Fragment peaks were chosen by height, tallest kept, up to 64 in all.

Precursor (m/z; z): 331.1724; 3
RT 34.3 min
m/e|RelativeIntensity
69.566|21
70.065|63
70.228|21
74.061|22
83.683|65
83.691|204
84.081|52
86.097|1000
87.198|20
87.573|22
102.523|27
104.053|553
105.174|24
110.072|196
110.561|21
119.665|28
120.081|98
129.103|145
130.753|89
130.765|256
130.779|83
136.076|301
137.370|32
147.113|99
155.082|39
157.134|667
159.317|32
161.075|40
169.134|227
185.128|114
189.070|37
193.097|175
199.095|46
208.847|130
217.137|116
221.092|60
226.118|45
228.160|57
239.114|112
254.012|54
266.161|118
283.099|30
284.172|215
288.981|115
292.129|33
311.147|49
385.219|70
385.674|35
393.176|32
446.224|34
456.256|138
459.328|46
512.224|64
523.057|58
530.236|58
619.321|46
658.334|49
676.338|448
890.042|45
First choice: ALMGYATHK (firm)
Formula: C44H70N12O12S
Theoretical neutral mass: 990.4957 Da
Error: -0.3 ppm
Explained intensity: 67%
Cleavages seen: 7 of 8
From protein: Interferon alpha-inducible protein 6 (IFI6, P09912)
Residues: 113-121
Residues whose order the peaks leave open: A1-L2
Fragment assignments: 74.061: y1 2+, 84.081: immonium K-NH3, 86.097: immonium L/I, 104.053: immonium M, 110.072: immonium H, 129.103: y1-H2O, 136.076: immonium Y, 147.113: y1, 157.134: a2, 161.075: internal-MG-CO, 185.128: b2, 189.070: internal-MG, 193.097: internal-GY-CO, 221.092: internal-GY, 226.118: y6 3+, 239.114: internal-TH, 266.161: y2-H2O, 284.172: y2, 292.129: internal-GYA, 385.219: y3, 393.176: internal-GYAT, 456.256: y4, 619.321: y5, 658.334: y6-H2O, 676.338: y6

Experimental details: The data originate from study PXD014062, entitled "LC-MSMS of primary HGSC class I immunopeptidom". Sample origin: Homo sapiens. Survey of the MHC class I immunopeptidome of primary high-grade serous ovarian cancer tumors to find tumor-specific antigens, including those from non-exonic and aberrantly expressed sequences. Each tumor was analysed separately, with some tumors injected twice; there are no treatment or control groups. Sample conditions: material: ovarian tumor tissue; clinical group: high-grade serous ovarian carcinoma; extract: MHC class I immunoprecipitated peptides (W6/32). The spectra come from peptides that were not subjected to protease digestion. Instrument used: Q Exactive HF.